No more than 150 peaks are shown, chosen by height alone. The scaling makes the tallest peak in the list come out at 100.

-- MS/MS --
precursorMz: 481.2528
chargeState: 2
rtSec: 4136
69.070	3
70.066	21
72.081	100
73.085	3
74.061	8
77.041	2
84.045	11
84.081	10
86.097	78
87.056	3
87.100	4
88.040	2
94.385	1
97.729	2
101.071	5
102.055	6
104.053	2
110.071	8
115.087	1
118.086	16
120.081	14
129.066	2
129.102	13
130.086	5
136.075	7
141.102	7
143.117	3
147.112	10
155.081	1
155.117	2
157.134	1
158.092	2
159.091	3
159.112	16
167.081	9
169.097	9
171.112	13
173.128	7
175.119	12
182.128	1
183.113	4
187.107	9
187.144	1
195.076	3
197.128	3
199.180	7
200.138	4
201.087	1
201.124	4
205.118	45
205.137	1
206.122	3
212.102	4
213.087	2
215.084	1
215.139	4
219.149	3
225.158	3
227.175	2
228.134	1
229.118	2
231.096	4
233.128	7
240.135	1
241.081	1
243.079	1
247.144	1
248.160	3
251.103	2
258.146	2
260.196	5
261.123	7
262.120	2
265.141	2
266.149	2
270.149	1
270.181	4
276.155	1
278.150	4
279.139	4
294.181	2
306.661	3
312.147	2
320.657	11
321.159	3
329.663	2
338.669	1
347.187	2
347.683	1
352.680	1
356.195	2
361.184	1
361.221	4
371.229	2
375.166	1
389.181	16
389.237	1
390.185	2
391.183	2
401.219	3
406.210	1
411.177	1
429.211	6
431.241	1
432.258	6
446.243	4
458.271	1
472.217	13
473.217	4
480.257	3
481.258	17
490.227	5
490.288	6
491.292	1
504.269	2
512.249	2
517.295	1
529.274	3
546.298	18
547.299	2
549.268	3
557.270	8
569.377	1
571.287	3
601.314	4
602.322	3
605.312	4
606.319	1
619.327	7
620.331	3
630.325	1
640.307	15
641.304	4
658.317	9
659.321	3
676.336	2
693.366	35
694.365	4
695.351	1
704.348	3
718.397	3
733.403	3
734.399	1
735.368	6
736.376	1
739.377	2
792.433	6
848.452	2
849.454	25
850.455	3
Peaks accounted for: 118.086 (y1 +V), 205.118 (y2 +S), 169.097 (b2 +PA), 266.149 (b3 +P), 429.211 (b4 +Y), 557.270 (b5 +Q), 658.317 (b6 +T), 187.107 (y2-H2O), 640.307 (b6-H2O), 739.377 (b7-H2O), 141.102 (a2), 401.219 (a4), 529.274 (a5), 630.325 (a6), 389.181 (int(PYQ)), 490.227 (int(PYQT)), 70.066 (imm(P)), 72.081 (imm(V)), 74.061 (imm(T)), 84.045 (imm(Q-NH3)), 101.071 (imm(Q)), 136.075 (imm(Y)), 73.085 (imm(V) isotope), 206.122 (y2 isotope), 390.185 (int(PYQ) isotope), 659.321 (b6 isotope)
Sequence: PAPYQTVSV
Chance of being right: 99%
PTMs: none
Monoisotopic mass: 960.4916 Da
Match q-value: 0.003
From protein: Serine racemase (Srr, Q9QZX7)
Taxon: Mus musculus
Observed mass: 960.491 Da

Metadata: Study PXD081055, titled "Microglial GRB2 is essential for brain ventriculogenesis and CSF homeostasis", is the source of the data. The sample was sourced from Mus musculus. Sample conditions: material: whole brain; genotype: wild type (Grb2 fl/fl control). Enzyme: trypsin. The instrument was Q Exactive Plus, and the fragmentation method was HCD.